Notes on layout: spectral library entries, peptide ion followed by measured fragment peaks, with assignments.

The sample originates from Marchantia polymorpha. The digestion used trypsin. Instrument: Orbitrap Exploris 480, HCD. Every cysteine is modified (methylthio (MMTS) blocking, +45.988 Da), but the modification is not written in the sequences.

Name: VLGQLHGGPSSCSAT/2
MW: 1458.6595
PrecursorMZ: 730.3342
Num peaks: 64
120.065 37 y1
122.009 21
130.050 7
131.070 14
131.081 12 internal SA-CO
149.081 11
159.076 17 internal SA
159.091 12
173.092 38 y2-H2O
185.165 100 a2
191.102 30 y2
205.107 5
209.042 6 internal SC-CO
213.160 45 b2
219.025 6 internal SC-H2O
226.082 5
237.036 6 internal SC
260.124 31 y3-H2O
270.181 6 b3
287.207 6
290.062 11
299.172 5 internal LGQ
398.239 5 b4
409.122 5 y4-H2O
436.230 7 internal GQLH
473.759 6 b10²⁺
480.221 7
499.263 7
503.274 5
508.268 11 b11-H2O²⁺
511.323 6 b5
517.275 7 b11²⁺
542.780 6
550.272 7
586.295 10
620.388 11 a6
648.382 22 b6
705.404 9 b7
716.349 7
721.332 6 precursor-H2O²⁺
734.358 6
762.424 26 b8
803.379 11
821.388 13
928.498 11 b10-H2O
946.513 16 b10
949.351 6 y10
952.378 7
959.430 17
970.390 6
997.522 7
1015.525 19 b11-H2O
1033.539 16 b11
1039.406 24
1057.414 9
1110.442 8
1128.457 8
1154.547 7 a12
1164.528 8 b12-H2O
1182.538 14 b12
1241.568 6 a13
1247.511 19 y13
1251.560 15 b13-H2O
1269.574 9 b13
Confidence: 99%

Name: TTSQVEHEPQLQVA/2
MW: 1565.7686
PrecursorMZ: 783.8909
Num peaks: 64
129.102 10
130.086 33
131.118 13
143.118 10
147.113 11
157.097 17
171.113 9 y2-H2O
175.108 55 a2
183.113 13
185.092 24 b2-H2O
187.108 10
189.123 27 y2
200.139 18 internal QV-CO
203.102 61 b2
216.098 18 internal SQ
226.118 22 internal PQ
228.134 13 internal QV
242.150 40 internal QL
272.124 9 b3-H2O
299.171 24 y3-H2O
300.118 27
316.150 10
317.182 9 y3
318.129 45
363.187 11
389.202 13
396.151 9 internal EHE
418.193 11 b4
467.262 14 internal PQLQ
468.213 8
474.218 10
492.227 23
495.218 9 internal VEHE
513.745 28
517.262 9 b5
551.250 14
555.265 13
560.256 28 b10-H2O²⁺
569.262 41 b10²⁺
616.800 12 b11-H2O²⁺
625.803 17 b11²⁺
655.377 9 y6
678.328 15
710.309 33
755.364 9
807.359 14
884.413 9 a8
894.398 10 b8-H2O
906.443 9
912.404 100 b8
935.420 21
961.474 12
993.474 12
1009.459 12 b9
1048.508 11
1050.495 44
1133.534 9
1137.517 81 b10
1151.541 66
1176.564 14
1222.608 15 a11
1250.600 60 b11
1365.639 21
1378.653 21 b12
Confidence: 99%

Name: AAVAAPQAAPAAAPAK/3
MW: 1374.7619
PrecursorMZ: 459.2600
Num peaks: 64
120.080 5
129.102 23 y1-H2O
130.086 14 y1-NH3
141.102 17 internal AP-CO
143.081 32 b2
143.117 6 internal AV-CO
147.113 29 y1
157.097 6
169.097 24 internal AP
171.112 9 internal AV
183.149 6
185.092 8
197.128 8
198.123 6 internal PQ-CO
214.118 5 internal AAA
218.149 7 y2
226.118 38 internal PQ
233.128 9
240.134 31 internal AAP
242.150 26 b3
249.655 8
258.144 6
268.166 5
283.176 8
285.155 14
297.155 32 internal APQ
305.170 15
311.171 25 internal AAPA
313.186 54 b4
314.134 8
315.202 77 y3
339.202 5 internal VAAP
356.228 11 a5
368.192 21 internal AAPQ
370.708 14
373.207 6
380.175 5
382.208 6
384.223 29 b5
385.253 5
386.239 16 y4
393.701 7
402.707 36
408.222 5 internal PAAAP
437.688 100
439.227 11
442.229 6
457.277 13 y5
467.261 8
479.259 5 internal PAAAPA
496.779 13 y11²⁺
510.265 7
528.313 20 y6
538.297 15
609.334 19 b7
625.366 78 y7
643.354 11
680.371 6 b8
696.403 10 y8
707.352 16
740.407 13
767.440 17 y9
804.406 16
852.384 14
Confidence: 99%

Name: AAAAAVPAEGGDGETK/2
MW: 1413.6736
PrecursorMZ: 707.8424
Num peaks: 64
129.102 4 y1-H2O
141.102 6
143.081 10 b2
147.113 7 y1
153.066 9
169.097 12
171.076 5
212.102 5
214.118 24 b3
216.098 5
217.064 7
240.134 6
242.150 3 internal AAV
246.180 5
248.160 3 y2
257.160 5 a4
268.164 3 internal AVP
285.155 32 b4
295.139 3
311.171 8
313.150 8
313.186 6 internal AAAV
328.197 10 a5
339.165 3
339.202 9 internal AAVP
347.228 4
356.192 37 b5
356.227 4
366.177 4
384.187 10
384.223 14
408.149 5
409.153 9
410.238 5
426.156 5
427.163 9
427.265 3 a6
434.224 8 y4
443.188 4
444.192 5
455.260 5 b6
480.716 6 y10²⁺
491.281 3
492.284 6
525.248 5
526.231 4
527.209 5 internal PAEGGD
543.258 7
561.268 6
579.315 5
654.327 4
663.292 10 y7
671.352 7
672.338 7
689.364 52
690.349 100
713.272 7
792.334 6 y8
814.323 3
863.374 6 y9
942.415 8 y10-H2O
960.425 92 y10
1059.495 10 y11
1130.531 6 y12
Confidence: 99%